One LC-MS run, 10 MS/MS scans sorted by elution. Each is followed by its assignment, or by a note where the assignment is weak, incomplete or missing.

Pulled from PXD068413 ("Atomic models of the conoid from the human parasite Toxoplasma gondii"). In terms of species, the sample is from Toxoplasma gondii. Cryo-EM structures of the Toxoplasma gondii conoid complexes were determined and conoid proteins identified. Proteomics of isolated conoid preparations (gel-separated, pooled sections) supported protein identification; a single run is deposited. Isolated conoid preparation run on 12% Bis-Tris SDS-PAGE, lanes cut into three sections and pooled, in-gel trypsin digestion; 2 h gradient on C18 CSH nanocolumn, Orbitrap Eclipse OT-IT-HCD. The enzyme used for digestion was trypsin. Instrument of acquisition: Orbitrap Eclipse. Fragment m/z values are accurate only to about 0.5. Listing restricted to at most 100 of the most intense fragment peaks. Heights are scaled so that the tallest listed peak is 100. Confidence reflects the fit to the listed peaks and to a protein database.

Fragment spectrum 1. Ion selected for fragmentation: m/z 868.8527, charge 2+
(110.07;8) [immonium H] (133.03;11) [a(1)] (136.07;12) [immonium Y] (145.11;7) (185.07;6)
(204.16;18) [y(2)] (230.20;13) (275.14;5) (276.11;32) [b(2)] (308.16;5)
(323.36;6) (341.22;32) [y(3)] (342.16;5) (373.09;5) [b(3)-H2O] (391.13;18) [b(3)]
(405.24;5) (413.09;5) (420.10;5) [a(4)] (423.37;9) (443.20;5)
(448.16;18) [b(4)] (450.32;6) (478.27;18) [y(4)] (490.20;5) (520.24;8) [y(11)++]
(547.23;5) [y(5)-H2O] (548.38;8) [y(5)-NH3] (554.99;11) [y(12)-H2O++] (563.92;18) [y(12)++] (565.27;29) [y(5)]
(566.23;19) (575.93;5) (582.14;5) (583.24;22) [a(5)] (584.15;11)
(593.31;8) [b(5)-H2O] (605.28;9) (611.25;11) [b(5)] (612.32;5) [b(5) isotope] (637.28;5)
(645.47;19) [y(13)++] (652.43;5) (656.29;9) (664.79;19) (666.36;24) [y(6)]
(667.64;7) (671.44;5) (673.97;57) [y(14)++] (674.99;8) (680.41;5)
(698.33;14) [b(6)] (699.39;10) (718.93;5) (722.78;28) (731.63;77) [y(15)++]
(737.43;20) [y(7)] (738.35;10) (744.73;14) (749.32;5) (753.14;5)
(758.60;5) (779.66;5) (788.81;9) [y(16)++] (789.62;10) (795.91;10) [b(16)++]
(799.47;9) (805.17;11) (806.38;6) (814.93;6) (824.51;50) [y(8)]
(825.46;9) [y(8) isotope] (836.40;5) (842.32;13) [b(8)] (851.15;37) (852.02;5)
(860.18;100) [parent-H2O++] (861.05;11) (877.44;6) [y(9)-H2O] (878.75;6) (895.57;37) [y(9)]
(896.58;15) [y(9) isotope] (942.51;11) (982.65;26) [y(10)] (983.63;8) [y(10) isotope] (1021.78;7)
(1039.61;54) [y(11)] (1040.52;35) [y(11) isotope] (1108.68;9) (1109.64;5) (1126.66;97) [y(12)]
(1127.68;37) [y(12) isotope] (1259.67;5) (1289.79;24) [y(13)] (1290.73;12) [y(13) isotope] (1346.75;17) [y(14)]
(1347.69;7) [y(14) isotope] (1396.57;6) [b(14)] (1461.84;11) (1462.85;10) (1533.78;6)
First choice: C(+57.02)DN(+0.98)GYSGSASATSHHGK (0.99)
Monoisotopic mass: 1735.6856 Da
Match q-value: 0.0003
Observed mass: 1735.691 Da
Order not shown by the fragments: none

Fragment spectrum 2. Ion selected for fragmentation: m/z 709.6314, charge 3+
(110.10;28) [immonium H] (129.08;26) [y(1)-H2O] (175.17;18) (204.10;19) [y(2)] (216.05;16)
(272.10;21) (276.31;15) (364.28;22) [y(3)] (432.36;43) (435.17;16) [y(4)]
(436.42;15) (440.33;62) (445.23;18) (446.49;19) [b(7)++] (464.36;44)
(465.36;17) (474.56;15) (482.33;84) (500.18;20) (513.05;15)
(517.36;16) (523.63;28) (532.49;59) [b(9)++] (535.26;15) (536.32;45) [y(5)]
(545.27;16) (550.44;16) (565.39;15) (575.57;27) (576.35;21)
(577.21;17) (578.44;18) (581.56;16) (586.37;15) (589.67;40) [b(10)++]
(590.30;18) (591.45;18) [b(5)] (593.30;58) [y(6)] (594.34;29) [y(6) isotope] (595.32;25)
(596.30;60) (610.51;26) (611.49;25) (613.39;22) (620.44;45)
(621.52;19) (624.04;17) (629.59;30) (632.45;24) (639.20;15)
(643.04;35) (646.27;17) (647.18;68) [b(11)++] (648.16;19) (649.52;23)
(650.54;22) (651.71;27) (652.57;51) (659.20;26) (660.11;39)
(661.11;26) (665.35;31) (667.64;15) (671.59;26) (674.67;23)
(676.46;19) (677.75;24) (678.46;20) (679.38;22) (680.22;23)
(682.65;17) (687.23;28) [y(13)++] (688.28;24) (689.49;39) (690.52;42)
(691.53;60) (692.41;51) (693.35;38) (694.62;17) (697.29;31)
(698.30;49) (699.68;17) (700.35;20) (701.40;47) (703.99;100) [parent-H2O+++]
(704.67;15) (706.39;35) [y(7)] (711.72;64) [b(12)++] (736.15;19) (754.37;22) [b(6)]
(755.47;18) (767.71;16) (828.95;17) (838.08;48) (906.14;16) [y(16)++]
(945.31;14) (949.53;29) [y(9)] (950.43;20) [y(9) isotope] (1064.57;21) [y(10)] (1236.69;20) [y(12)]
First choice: C(+57.02)GVHHYHGDN(+0.98)NELGTAC(+57.02)GK (0.75); C(+57.02)GVHHYHGDNN(+0.98)ELGTAC(+57.02)GK (0.20)
Positional isomers that this scan does not fully resolve.
Observed mass: 2125.872 Da

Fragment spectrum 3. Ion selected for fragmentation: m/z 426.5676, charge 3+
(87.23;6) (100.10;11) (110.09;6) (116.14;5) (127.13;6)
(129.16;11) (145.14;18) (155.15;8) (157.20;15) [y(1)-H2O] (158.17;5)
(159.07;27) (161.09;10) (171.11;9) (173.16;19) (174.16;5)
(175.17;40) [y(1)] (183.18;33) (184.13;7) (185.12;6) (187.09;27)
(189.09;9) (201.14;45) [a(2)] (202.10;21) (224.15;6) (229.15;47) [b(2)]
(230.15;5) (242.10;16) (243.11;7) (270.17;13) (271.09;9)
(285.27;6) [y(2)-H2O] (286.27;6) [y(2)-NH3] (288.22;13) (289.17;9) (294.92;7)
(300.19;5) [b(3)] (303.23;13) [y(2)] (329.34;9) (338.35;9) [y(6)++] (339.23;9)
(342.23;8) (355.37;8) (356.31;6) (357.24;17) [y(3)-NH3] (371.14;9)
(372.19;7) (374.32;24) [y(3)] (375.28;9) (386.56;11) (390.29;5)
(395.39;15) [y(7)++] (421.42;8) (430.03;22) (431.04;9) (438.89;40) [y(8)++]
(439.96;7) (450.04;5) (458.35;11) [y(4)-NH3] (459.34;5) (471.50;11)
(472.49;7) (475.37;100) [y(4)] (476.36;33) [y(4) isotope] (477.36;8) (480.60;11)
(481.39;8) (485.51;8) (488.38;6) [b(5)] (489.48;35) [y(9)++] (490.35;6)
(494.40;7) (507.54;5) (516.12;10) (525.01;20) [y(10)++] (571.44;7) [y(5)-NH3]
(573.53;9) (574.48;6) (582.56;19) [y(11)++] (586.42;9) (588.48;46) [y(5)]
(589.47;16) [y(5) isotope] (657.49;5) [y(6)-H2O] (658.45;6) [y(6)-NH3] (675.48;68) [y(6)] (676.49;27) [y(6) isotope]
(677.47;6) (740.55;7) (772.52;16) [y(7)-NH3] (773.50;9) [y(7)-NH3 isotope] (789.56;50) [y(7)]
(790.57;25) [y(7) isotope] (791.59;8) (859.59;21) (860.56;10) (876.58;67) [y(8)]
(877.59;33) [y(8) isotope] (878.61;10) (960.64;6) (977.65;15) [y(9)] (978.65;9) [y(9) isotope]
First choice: LDATSNSITAKR at M+1 (0.99)
Monoisotopic mass: 1275.6783 Da
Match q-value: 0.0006
Observed mass: 1276.681 Da (M+1 peak)
Order not shown by the fragments: none

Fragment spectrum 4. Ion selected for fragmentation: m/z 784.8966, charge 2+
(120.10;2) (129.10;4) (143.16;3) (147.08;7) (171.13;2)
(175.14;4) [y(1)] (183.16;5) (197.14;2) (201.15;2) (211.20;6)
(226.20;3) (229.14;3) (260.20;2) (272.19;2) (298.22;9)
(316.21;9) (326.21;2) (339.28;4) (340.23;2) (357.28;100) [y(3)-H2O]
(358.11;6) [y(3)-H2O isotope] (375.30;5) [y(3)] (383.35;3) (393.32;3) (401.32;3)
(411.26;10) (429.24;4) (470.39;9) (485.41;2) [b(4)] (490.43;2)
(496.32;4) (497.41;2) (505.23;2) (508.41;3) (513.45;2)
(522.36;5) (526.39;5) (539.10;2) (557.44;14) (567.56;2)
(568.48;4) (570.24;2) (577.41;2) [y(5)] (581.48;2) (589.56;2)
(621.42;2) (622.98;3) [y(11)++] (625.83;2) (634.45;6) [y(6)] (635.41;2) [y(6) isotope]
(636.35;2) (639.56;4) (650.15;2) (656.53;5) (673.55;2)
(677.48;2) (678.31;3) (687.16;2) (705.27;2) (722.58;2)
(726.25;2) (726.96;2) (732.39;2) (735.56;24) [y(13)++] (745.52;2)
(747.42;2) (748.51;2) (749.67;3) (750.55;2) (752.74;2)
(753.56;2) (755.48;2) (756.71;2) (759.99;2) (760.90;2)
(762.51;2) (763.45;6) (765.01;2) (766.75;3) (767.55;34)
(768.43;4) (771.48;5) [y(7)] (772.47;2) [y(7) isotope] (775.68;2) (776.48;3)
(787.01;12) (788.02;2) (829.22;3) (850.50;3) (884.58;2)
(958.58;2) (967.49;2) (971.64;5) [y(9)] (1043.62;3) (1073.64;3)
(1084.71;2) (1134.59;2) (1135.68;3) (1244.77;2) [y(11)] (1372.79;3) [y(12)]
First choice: VPQC(+57.02)LSLHGSN(+0.98)SLR (0.98)
Monoisotopic mass: 1567.7777 Da
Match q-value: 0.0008
Observed mass: 1567.779 Da
Order not shown by the fragments: S6-L7, S10-N11, S12-L13

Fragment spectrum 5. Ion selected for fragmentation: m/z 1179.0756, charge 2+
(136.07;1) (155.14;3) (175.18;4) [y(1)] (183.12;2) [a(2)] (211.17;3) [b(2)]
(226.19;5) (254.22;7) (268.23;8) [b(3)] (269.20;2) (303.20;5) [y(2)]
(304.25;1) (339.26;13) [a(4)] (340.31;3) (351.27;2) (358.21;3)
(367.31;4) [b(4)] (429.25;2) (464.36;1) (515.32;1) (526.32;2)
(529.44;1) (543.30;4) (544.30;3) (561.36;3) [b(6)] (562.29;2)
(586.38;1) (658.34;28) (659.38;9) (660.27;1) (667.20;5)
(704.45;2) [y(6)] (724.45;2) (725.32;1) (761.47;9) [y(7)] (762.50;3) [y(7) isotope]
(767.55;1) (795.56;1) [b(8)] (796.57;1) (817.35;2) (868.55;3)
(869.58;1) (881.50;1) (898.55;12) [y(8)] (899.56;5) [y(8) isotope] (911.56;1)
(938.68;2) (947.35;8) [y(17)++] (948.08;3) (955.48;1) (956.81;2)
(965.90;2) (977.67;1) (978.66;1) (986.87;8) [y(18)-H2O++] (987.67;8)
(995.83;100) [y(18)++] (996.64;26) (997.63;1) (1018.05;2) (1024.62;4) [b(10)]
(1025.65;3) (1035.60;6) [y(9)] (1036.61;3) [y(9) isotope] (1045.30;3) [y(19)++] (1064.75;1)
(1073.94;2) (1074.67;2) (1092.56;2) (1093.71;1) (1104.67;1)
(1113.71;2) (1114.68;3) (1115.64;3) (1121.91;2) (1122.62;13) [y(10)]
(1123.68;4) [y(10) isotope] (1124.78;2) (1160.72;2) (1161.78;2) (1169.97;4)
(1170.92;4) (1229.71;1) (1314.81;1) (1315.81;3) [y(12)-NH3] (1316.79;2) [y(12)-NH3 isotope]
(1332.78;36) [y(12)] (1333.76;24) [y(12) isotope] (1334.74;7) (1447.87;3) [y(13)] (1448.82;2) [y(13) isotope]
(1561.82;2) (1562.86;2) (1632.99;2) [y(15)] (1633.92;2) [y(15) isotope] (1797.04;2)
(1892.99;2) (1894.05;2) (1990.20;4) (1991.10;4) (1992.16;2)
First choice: LPGVPPYANDPISHHGGSQEQR at M+1 (0.65); LPGVPPYAN(+0.98)DPISHHGGSQEQR (0.20); LPGVPPYANDPISHHGGSQ(+0.98)EQR (0.10); LPGVPPYANDPISHHGGSQEQ(+0.98)R (0.05)
The 1 Da shift has two readings: isotope or deamidation.
Observed mass: 2356.137 Da (M+1 peak)

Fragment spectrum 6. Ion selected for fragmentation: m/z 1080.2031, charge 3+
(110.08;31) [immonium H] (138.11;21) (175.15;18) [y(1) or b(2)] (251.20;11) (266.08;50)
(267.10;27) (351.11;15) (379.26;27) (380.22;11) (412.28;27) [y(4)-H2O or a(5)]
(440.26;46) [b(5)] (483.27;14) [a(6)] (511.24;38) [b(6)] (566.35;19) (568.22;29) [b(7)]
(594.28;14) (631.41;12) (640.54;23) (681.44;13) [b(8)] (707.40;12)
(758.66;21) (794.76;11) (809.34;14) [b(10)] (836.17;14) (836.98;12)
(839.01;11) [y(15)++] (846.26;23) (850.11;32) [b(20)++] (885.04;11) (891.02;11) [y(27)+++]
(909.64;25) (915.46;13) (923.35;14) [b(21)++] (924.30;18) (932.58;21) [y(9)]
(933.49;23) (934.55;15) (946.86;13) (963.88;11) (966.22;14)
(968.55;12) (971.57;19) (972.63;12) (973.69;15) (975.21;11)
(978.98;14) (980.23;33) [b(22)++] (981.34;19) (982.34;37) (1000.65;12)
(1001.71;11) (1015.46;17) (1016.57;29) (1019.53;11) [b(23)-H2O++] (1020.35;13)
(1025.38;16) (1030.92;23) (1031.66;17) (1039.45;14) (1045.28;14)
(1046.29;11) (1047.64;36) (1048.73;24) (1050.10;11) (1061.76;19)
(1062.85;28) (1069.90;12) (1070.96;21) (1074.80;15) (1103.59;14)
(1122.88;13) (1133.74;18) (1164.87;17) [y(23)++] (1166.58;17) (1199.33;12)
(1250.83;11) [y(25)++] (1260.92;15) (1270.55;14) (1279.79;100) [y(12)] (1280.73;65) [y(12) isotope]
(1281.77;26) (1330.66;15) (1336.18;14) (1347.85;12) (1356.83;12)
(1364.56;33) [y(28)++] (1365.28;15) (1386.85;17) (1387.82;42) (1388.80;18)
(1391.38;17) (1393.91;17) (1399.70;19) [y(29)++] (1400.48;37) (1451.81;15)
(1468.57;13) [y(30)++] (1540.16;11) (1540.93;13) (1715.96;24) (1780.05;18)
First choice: SSGAHAGLGATGANSGHGAHFLPHLSSQLSPTGR at M+1 (0.75); SSGAHAGLGATGANSGHGAHFLPHLSSQ(+0.98)LSPTGR (0.25)
The 1 Da shift has two readings: isotope or deamidation.
Observed mass: 3237.587 Da (M+1 peak)

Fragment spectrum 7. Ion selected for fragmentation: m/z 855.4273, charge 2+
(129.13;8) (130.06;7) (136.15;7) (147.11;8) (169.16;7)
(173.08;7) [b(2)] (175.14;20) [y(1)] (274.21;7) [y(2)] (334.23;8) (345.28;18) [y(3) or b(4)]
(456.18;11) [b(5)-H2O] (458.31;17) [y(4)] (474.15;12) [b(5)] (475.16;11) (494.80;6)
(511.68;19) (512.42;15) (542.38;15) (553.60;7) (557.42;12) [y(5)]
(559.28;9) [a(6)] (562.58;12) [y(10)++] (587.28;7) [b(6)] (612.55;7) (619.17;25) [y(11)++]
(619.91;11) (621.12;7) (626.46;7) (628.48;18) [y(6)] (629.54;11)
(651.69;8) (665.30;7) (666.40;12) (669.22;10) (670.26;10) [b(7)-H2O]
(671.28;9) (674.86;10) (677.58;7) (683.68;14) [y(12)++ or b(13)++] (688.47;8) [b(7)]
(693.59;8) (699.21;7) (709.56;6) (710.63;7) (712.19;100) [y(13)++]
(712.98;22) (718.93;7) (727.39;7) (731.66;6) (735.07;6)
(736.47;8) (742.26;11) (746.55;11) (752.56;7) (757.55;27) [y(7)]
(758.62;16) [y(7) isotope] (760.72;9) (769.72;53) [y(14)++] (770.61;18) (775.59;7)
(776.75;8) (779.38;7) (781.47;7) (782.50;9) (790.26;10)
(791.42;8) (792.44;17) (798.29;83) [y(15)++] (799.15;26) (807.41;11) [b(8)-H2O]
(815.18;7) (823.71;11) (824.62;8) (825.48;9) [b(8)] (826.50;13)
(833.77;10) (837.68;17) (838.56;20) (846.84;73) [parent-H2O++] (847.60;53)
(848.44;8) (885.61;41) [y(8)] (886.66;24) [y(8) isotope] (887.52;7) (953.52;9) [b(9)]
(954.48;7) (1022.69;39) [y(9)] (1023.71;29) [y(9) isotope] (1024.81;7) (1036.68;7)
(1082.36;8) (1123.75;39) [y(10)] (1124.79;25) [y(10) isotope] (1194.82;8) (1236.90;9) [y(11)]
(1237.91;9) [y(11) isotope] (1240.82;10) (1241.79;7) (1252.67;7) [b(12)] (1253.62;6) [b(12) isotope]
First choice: N(+0.98)GDGELTHQEAVLAVR (0.95)
Monoisotopic mass: 1708.8380 Da
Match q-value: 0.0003
Observed mass: 1708.840 Da
Order not shown by the fragments: G4-E5, L13-A14

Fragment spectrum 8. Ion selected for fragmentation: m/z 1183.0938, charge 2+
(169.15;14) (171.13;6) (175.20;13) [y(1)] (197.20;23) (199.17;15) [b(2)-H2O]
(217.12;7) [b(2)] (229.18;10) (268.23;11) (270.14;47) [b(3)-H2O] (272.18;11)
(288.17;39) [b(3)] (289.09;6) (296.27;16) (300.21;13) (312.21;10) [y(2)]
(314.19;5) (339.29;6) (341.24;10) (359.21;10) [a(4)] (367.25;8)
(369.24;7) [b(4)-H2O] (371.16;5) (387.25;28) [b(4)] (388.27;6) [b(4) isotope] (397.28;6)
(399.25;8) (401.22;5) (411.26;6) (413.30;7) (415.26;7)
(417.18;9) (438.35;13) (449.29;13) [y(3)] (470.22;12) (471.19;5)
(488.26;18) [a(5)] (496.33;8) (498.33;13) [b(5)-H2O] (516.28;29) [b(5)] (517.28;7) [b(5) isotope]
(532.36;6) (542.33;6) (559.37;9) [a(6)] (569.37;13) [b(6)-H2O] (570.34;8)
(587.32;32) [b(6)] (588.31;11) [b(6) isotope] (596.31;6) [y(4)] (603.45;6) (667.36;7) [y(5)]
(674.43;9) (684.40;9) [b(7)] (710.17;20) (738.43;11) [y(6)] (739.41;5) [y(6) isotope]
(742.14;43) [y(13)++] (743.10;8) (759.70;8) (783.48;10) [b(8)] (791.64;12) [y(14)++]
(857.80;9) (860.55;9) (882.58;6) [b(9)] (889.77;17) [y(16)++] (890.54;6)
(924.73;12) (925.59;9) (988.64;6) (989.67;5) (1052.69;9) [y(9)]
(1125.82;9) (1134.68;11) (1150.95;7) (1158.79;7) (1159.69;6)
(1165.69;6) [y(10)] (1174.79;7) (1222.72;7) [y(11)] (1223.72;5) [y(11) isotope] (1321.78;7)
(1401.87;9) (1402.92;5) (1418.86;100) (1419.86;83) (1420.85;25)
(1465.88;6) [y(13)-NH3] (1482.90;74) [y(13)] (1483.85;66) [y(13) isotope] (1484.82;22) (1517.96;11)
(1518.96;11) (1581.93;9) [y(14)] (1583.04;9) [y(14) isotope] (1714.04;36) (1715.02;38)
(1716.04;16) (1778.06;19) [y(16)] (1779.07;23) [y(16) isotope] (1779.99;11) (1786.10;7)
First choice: DTAVEAPVVPYGLQSVAAM(+15.99)HHR at M+1 (0.99)
Monoisotopic mass: 2363.1692 Da
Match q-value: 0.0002
Observed mass: 2364.173 Da (M+1 peak)
Order not shown by the fragments: D1-T2, P10-Y11, Q14-V16

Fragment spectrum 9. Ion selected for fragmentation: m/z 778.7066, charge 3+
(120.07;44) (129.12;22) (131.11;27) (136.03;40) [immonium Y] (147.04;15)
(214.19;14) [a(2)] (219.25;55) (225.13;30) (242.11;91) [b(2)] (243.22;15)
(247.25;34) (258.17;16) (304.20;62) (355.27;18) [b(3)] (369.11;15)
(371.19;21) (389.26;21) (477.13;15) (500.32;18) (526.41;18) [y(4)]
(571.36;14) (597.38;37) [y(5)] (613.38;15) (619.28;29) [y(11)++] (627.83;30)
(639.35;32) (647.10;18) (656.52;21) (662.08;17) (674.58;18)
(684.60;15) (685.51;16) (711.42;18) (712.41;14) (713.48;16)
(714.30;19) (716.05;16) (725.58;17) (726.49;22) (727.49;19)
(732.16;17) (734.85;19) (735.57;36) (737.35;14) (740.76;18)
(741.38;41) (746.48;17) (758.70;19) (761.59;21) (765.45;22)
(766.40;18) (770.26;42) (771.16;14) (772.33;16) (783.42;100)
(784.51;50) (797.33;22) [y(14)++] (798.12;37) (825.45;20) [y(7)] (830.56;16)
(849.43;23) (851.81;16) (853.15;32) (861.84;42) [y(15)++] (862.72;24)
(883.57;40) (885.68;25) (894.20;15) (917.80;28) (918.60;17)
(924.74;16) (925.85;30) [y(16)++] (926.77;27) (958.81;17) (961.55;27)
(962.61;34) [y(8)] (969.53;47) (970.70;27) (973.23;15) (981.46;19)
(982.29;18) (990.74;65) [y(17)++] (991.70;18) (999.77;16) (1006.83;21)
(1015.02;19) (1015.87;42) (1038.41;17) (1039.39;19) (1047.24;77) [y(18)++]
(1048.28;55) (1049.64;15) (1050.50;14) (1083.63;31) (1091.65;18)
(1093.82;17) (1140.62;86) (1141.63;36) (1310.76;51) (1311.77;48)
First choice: IQLEQEIENM(+15.99)GAHLN(+0.98)AYTSR (0.95)
Monoisotopic mass: 2333.0958 Da
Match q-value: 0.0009
Observed mass: 2333.098 Da
Order not shown by the fragments: I1-Q2, I7-N9, M10-A12, L14-N15, Y17-R20

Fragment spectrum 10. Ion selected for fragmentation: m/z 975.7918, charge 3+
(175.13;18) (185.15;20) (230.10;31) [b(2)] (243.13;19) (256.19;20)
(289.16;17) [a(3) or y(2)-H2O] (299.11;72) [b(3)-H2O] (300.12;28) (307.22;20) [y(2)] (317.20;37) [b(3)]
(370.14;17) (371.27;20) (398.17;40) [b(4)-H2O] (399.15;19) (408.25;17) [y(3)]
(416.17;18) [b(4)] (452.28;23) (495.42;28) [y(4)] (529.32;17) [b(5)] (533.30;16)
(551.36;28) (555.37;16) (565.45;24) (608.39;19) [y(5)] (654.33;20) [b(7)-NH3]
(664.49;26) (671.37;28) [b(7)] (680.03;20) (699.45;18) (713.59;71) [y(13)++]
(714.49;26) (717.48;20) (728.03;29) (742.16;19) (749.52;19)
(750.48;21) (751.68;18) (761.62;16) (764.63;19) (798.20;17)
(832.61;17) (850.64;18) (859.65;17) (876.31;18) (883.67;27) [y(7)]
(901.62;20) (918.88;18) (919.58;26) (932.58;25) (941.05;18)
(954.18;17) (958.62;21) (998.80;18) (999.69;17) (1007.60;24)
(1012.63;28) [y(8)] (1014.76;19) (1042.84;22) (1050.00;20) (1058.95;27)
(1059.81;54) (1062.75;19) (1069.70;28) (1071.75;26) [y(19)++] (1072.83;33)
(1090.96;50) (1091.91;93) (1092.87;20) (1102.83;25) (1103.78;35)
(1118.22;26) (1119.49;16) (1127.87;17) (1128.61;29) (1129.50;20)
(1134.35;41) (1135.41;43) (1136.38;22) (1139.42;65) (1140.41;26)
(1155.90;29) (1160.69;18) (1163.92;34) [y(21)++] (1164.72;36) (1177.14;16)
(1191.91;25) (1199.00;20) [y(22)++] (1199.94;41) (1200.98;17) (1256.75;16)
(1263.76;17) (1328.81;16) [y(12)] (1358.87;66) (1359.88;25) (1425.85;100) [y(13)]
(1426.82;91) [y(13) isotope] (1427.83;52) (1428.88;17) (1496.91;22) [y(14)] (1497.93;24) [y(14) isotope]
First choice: NN(+0.98)SVLAALEDQC(+57.02)LAPGGSDEKFLSTC(+57.02)K (0.65); N(+0.98)NSVLAALEDQC(+57.02)LAPGGSDEKFLSTC(+57.02)K (0.30)
Positional isomers that this scan does not fully resolve.
Observed mass: 2924.354 Da